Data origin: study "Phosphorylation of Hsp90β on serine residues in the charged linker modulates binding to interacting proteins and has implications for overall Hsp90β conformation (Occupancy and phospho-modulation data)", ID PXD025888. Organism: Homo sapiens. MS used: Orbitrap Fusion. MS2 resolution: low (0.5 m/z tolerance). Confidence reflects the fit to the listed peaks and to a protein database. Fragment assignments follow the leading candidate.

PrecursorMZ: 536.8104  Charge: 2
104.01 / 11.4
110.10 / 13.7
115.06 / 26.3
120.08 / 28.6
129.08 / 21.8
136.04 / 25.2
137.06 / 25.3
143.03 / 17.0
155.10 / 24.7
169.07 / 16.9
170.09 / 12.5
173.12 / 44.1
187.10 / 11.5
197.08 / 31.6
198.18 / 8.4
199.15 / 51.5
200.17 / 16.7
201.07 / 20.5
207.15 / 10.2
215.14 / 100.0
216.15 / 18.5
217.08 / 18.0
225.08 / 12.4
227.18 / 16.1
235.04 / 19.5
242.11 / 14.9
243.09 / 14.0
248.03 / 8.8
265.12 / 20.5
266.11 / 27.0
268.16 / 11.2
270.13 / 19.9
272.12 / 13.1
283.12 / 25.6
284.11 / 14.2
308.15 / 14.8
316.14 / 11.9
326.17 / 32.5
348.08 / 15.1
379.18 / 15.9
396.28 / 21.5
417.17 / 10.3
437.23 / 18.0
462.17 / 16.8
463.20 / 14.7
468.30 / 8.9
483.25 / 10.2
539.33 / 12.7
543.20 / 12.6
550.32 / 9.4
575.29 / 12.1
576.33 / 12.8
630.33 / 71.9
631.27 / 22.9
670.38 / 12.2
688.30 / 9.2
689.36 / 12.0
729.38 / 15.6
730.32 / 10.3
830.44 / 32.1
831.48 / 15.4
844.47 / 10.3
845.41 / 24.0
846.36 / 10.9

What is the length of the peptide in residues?
The peptide is 9 residues long.

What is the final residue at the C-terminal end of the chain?
Lysine (K).

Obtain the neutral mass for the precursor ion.
Taking the proton mass 1.00728 off the m/z and then multiplying by 2 gives 1071.606 Da.

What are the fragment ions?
{"y(1)": 155.10, "y(2)": 283.12, "y(3)": 396.28, "y(4)": 543.20, "y(4)++": 272.12, "y(5)": 630.33, "y(6)": 729.38, "y(7)": 830.44, "b(2)": 243.09, "y(1)-H2O": 137.06, "y(2)-H2O": 265.12, "y(2)-NH3": 266.11, "y(3)-NH3": 379.18, "b(2)-H2O": 225.08, "b(3)-H2O": 326.17, "a(2)": 215.14, "a(3)": 316.14, "imm(F)": 120.08, "y(5) M+1": 631.27, "y(7) M+1": 831.48}

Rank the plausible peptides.
EITVSFLQK[+8.0142], probability 99%

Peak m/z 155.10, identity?
The ion at m/z 155.10 is y(1), corresponding to the last residue (K), charge 1+.

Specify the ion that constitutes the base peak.
At m/z 215.14: a(2), corresponding to the first 2 residues (EI), charge 1+, minus CO.

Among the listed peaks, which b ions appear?
b2.